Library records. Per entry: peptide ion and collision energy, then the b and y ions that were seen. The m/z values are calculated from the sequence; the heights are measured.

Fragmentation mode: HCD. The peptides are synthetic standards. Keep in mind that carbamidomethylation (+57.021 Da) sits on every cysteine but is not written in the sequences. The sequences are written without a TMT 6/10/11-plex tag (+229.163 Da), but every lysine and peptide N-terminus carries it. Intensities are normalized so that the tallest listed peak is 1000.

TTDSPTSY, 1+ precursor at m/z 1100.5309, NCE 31
331.218: 110 <b1>
432.266: 80 <b2>
467.214: 50 <y4>
547.292: 1000 <b3>
554.246: 20 <y5>
634.325: 420 <b4>
731.377: 30 <b5>
832.425: 100 <b6>
919.457: 100 <b7>

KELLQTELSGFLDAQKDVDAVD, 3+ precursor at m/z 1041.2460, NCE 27
535.852: 200 <b5^2>
586.376: 200 <b6^2>
650.897: 800 <b7^2>
707.440: 1000 <b8^2>
750.956: 900 <b9^2>
779.466: 600 <b10^2>
853.000: 900 <b11^2>
909.542: 700 <b12^2>
967.056: 700 <b13^2>
990.531: 300 <y7>
1002.575: 300 <b14^2>
1066.604: 300 <b15^2>
1118.589: 200 <y8>
1189.626: 200 <y9>
1245.233: 200 <b16^2>
1304.653: 400 <y10>
1352.280: 100 <b18^2>
1417.737: 200 <y11>

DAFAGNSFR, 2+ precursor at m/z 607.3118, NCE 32
175.119: 1000 <y1>
322.187: 140 <y2>
345.197: 980 <b1>
409.219: 70 <y3>
416.234: 460 <b2>
523.262: 40 <y4>
563.303: 530 <b3>
580.284: 190 <y5>
634.340: 590 <b4>
651.321: 320 <y6>
691.361: 430 <b5>
798.389: 280 <y7>
805.404: 470 <b6>
869.426: 850 <y8>
892.436: 520 <b7>
1039.505: 210 <b8>

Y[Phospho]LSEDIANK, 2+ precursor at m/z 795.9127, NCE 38
376.276: 850 <y1>
473.200: 1000 <b1>
490.319: 610 <y2>
503.274: 30 <y7^2>
561.356: 650 <y3>
586.284: 290 <b2>
673.316: 110 <b3>
674.440: 700 <y4>
789.467: 220 <y5>
802.359: 210 <b4>
917.385: 920 <b5>
1005.541: 230 <y7>
1030.470: 230 <b6>
1101.507: 160 <b7>
1118.625: 160 <y8>
1215.550: 130 <b8>

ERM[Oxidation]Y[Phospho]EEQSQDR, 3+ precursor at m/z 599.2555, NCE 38
175.119: 1000 <y1>
258.161: 240 <b2^2>
290.146: 90 <y2>
331.678: 20 <b3^2>
359.213: 80 <b1>
418.204: 100 <y3>
453.193: 30 <b4^2>
505.237: 440 <y4>
517.714: 50 <b5^2>
582.236: 120 <b6^2>
633.295: 320 <y5>
646.265: 70 <b7^2>
689.781: 50 <b8^2>
762.338: 280 <y6>
811.324: 130 <b10^2>
891.380: 100 <y7>
1134.410: 40 <y8>

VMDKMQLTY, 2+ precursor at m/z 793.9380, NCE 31
182.081: 10 <y1>
283.129: 40 <y2>
329.239: 200 <b1>
460.279: 70 <b2>
466.786: 90 <b4^2>
532.306: 150 <b5^2>
575.306: 460 <b3>
596.335: 1000 <b6^2>
652.877: 960 <b7^2>
703.401: 830 <b8^2>
932.564: 40 <b4>
1012.570: 370 <y6>
1063.604: 50 <b5>
1127.597: 90 <y7>
1191.663: 70 <b6>
1258.637: 270 <y8>
1304.747: 20 <b7>

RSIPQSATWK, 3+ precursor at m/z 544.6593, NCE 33
193.639: 30 <b1^2>
237.155: 120 <b2^2>
281.681: 120 <y2^2>
293.697: 120 <b3^2>
332.205: 130 <y3^2>
342.224: 120 <b4^2>
376.276: 780 <y1>
406.253: 590 <b5^2>
449.769: 630 <b6^2>
473.303: 40 <b2>
485.288: 720 <b7^2>
523.795: 160 <y7^2>
535.811: 760 <b8^2>
562.355: 1000 <y2>
580.337: 30 <y8^2>
586.387: 130 <b3>
628.851: 90 <b9^2>
663.403: 810 <y3>
734.440: 280 <y4>
811.499: 80 <b5>
821.472: 290 <y5>
898.531: 50 <b6>
949.530: 30 <y6>
969.568: 100 <b7>
1046.583: 60 <y7>
1070.616: 70 <b8>

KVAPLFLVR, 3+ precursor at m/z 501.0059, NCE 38
175.119: 980 <y1>
274.187: 60 <y2>
294.218: 510 <b1^2>
343.752: 600 <b2^2>
372.742: 30 <y6^2>
379.270: 990 <b3^2>
387.271: 60 <y3>
427.797: 140 <b4^2>
484.339: 1000 <b5^2>
534.340: 120 <y4>
557.873: 760 <b6^2>
587.428: 60 <b1>
614.415: 210 <b7^2>
647.424: 60 <y5>
663.949: 40 <b8^2>
744.477: 340 <y6>
757.534: 40 <b3>
815.514: 120 <y7>
914.582: 100 <y8>
967.670: 30 <b5>
1114.739: 40 <b6>

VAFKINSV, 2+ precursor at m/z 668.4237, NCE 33
205.118: 40 <y2>
319.161: 30 <y3>
329.239: 1000 <b1>
400.276: 420 <b2>
432.245: 20 <y4>
452.805: 600 <b4^2>
509.347: 700 <b5^2>
547.344: 200 <b3>
566.368: 1000 <b6^2>
609.884: 700 <b7^2>
789.503: 210 <y5>
904.602: 50 <b4>
936.572: 250 <y6>
1007.609: 720 <y7>
1017.686: 20 <b5>

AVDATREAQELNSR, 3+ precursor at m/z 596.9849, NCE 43
175.119: 680 <y1>
262.151: 220 <y2>
301.207: 480 <b1>
376.194: 190 <y3>
400.276: 300 <b2>
422.248: 120 <b6^2>
486.769: 80 <b7^2>
489.278: 370 <y4>
515.303: 1000 <b3>
522.288: 120 <b8^2>
551.784: 30 <y9^2>
586.340: 470 <b4>
602.307: 30 <y10^2>
618.321: 180 <y5>
637.826: 510 <y11^2>
650.838: 350 <b10^2>
687.387: 90 <b5>
695.339: 40 <y12^2>
707.380: 60 <b11^2>
744.874: 30 <y13^2>
746.379: 130 <y6>
764.402: 70 <b12^2>
807.918: 70 <b13^2>
817.416: 370 <y7>
946.459: 160 <y8>

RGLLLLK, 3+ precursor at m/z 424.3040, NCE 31
193.639: 50 <b1^2>
222.150: 90 <b2^2>
245.184: 60 <y2^2>
278.692: 90 <b3^2>
301.726: 30 <y3^2>
335.234: 250 <b4^2>
376.276: 640 <y1>
386.271: 20 <b1>
391.776: 330 <b5^2>
448.318: 130 <b6^2>
489.360: 1000 <y2>
556.377: 50 <b3>
602.444: 410 <y3>
669.461: 150 <b4>
715.528: 60 <y4>
782.545: 120 <b5>
828.612: 30 <y5>
885.633: 20 <y6>
895.629: 60 <b6>